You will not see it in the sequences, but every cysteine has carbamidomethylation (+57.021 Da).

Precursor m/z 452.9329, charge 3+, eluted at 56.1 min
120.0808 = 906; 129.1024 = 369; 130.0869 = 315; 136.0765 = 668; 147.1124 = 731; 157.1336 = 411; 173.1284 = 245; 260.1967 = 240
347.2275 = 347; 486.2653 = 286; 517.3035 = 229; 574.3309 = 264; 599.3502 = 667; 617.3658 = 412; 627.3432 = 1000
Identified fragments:
| m/z | ion |
|---|---|
| 147.11 | y1 |
| 260.20 | y2 |
| 347.23 | y3 |
| 617.37 | y6 |
| 627.34 | b5 |
| 129.10 | y1-H2O |
| 130.09 | y1-NH3 |
| 599.35 | y6-H2O |
First choice: LDRELIGNVSLK [likely] or LDRELIGNVSIK [unlikely]

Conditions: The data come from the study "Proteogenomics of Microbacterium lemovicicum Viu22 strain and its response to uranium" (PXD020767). This one is from Microbacterium sp. LEw-1055. Sample conditions: strain: Viu22. The sample was digested using trypsin. Run on Q Exactive HF.